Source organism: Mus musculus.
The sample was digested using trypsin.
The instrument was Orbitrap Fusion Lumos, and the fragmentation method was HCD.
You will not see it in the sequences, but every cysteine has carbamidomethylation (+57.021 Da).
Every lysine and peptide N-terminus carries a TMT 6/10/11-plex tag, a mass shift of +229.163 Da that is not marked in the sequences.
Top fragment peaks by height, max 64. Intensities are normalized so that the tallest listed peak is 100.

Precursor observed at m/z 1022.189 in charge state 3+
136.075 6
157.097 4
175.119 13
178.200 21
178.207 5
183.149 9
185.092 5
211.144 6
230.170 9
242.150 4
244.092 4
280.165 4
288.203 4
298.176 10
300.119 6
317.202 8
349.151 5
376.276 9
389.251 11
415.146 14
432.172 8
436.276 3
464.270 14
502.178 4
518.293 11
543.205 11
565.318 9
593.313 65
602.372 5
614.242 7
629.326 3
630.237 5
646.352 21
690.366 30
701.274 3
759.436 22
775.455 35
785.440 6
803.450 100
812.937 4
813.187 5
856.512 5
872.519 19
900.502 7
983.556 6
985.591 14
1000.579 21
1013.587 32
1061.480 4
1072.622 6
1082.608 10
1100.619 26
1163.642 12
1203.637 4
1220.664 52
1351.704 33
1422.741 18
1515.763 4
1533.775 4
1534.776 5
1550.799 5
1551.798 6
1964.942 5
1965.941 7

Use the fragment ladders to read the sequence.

Precursor (3+) at m/z 1022.189: neutral mass 3063.545 Da.

From a start of water plus a proton (19.018), the y ions read from the C-terminal end:
y1 175.119: +156.101 = R
y2 288.203: +113.084 = L/I
y3 389.251: +101.048 = T
y4 518.293: +129.042 = E
y5 646.352: +128.059 = Q
y6 759.436: +113.084 = L/I
y7 872.519: +113.083 = L/I
y8 1000.579: +128.060 = Q
y9 1163.642: +163.063 = Y
y10 1220.664: +57.022 = G
y11 1351.704: +131.040 = M
y12 1422.741: +71.037 = A
y13 1550.799: +128.058 = Q
y? 1964.942: +414.143 = unidentified residues
Going from the last y ion to the whole peptide (MH+): 1099.61 = unidentified residues

In the b series, reading runs from the N-terminus and begins at a proton (1.007):
b1 317.202: +316.195 = S with the terminal +229.16
b2 464.270: +147.068 = F
b3 593.313: +129.043 = E
b4 690.366: +97.053 = P
b5 803.450: +113.084 = L/I
b6 900.502: +97.052 = P
b7 1013.587: +113.085 = L/I
b8 1100.619: +87.032 = S

Together the steps give SFEPLPLS(414.143 Da)QAMGYQLLQETLR, with each open stretch written as its mass. Any L could be I.

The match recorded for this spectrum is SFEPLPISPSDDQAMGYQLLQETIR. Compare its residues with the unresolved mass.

PSDD accounts for the 414.143 gap (calc. 414.139).
The peptide's calculated mass is 3063.543 Da.

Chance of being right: 99%
Peak assignments:
175.119 y(1)
288.203 y(2)
389.251 y(3)
518.293 y(4)
646.352 y(5)
759.436 y(6)
872.519 y(7)
1000.579 y(8)
1163.642 y(9)
1220.664 y(10)
1351.704 y(11)
1422.741 y(12)
1550.799 y(13)
1964.942 y(17)
317.202 b(1)
464.270 b(2)
593.313 b(3)
690.366 b(4)
803.450 b(5)
900.502 b(6)
1013.587 b(7)
1100.619 b(8)
629.326 y(5)-NH3
983.556 y(8)-NH3
1203.637 y(10)-NH3
1533.775 y(13)-NH3
785.440 b(5)-H2O
1082.608 b(8)-H2O
436.276 a(2)
565.318 a(3)
775.455 a(5)
985.591 a(7)
1072.622 a(8)
157.097 internal SP-CO
183.149 internal PL-CO
185.092 internal SP
211.144 internal PL
242.150 internal QL
244.092 internal DQ
280.165 internal PIS-H2O
298.176 internal PIS
300.119 internal PSD
349.151 internal GYQ
415.146 internal PSDD
543.205 internal PSDDQ
614.242 internal PSDDQA
136.075 Imm-Y
230.170 whole tag
1534.776 y(13)-NH3+i
1551.798 y(13)+i
1965.941 y(17)+i